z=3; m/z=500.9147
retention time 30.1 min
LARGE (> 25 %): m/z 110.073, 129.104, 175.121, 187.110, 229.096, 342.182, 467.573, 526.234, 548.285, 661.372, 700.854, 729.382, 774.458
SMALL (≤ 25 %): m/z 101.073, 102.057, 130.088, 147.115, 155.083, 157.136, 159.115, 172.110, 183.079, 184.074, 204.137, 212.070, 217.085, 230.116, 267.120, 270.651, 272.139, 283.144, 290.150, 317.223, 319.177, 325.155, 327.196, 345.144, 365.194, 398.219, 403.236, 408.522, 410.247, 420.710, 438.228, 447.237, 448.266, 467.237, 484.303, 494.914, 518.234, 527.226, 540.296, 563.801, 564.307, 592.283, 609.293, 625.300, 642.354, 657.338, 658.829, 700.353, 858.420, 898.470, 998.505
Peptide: QATQDVESGHMIGK
Match confidence: strong
Modifications: none | Chemical formula: C61H101N19O23S | Calculated mass: 1499.7038 Da | Precursor mass error: +12.3 ppm | Backbone bonds with an ion: 7 of 13 | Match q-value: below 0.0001 | Source protein: Zinc-type alcohol dehydrogenase-like protein (KII88_06370, A0AB35FZQ7) | Position in protein: 333-346 | Neutral mass: 1499.722 Da
Fragment assignments:
147.115	y1
204.137	y2
317.223	y3
159.115	y3++
448.266	y4
642.354	y6
729.382	y7
365.194	y7++
858.420	y8
129.104	y1-H2O
130.088	y1-NH3
187.110	y2-NH3
420.710	y8-H2O++
592.283	y11-NH3++
183.079	b2-NH3
283.144	b3-H2O
526.234	b5-H2O
625.300	b6-H2O
518.234	b10-H2O++
101.073	a1
172.110	a2
494.914	p-H2O+++
345.144	int(TQD)
102.057	immonium E
110.073	immonium H

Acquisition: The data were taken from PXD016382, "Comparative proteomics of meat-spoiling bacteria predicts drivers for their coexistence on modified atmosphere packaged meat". Proteins were proteolysed with trypsin. Instrument and fragmentation method: Q Exactive HF-X, HCD.